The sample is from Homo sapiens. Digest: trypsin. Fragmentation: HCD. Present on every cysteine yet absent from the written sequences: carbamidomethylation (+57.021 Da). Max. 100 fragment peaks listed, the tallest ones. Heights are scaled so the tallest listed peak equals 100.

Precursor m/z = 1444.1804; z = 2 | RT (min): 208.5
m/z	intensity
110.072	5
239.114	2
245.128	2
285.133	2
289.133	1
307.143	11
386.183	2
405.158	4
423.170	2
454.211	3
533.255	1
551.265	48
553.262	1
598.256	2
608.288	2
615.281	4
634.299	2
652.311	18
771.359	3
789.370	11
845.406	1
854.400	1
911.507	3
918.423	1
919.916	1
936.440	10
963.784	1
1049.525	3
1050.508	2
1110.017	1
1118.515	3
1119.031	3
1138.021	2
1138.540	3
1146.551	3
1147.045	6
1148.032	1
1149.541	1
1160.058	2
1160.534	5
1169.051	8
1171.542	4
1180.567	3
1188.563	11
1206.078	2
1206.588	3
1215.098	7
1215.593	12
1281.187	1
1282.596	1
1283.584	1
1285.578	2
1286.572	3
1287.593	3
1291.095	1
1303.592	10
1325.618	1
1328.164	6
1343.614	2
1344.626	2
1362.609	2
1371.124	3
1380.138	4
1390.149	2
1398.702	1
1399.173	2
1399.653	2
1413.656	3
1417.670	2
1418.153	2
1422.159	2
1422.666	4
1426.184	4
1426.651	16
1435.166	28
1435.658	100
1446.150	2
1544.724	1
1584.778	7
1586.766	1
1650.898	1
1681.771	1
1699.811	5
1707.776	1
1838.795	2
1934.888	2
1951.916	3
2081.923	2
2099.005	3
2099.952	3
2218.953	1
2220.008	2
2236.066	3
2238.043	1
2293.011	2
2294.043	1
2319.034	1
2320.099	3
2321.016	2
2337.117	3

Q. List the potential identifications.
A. QAGSDRPFTLDDLQYMIFHTPFCK, probability 99%

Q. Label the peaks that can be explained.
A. 1435.658 prec-NH3 2+, 551.265 y4, 1435.166 prec-H2O 2+, 652.311 y5, 1215.593 y19 2+ iso1, 1188.563 b11, 307.143 y2, 789.370 y6, 936.440 y7, 1303.592 b12, 1169.051 b20 2+, 1215.098 y19 2+, 1584.778 y12, 1699.811 y13, 1160.534 b20-NH3 2+, 110.072 imm. H, 405.158 int. PFC, 1380.138 y23 2+, 615.281 b6, 1171.542 b11-NH3, 1286.572 b12-NH3, 2099.005 b18, 1206.588 y19-NH3 2+, 1951.916 b17, 1049.525 y8, 1371.124 b23 2+, 1180.567 y9, 771.359 y6-H2O, 2337.117 b20, 2236.066 b19, 1118.515 b19 2+, 2320.099 b20-NH3, 454.211 y3, 1160.058 b20-H2O 2+, 634.299 y5-H2O, 1344.626 y22 2+, 239.114 b3-H2O, 423.170 int. QYM, 1362.609 b23-NH3 2+, 2081.923 b18-NH3, 1934.888 b17-NH3, 285.133 int. FH, 245.128 int. PF, 1343.614 y10, 598.256 b6-NH3, 1285.578 b12-H2O, 1399.653 b13-NH3, 386.183 int. FHT, 1206.078 y19-H2O 2+, 533.255 y4-H2O, 1544.724 b14, 1291.095 b22 2+, 1707.776 b15, 289.133 y2-H2O, 854.400 b15 2+, 845.406 b15-H2O 2+, 1282.596 b22-NH3 2+, 918.423 y7-H2O, 919.916 b16 2+, 1681.771 y13-H2O, 1325.618 y10-H2O, 1110.017 b19-NH3 2+

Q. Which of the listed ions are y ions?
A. y2, y3, y4, y5, y6, y7, y8, y9, y10, y12, y13, y19, y22 and y23.

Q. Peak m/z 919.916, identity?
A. m/z 919.916: b16 2+, the first 16 residues (QAGSDRPFTLDDLQYM), charge 2+.

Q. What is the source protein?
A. Hydroxymethylglutaryl-CoA synthase, mitochondrial (HMGCS2, P54868), residues 283 to 306.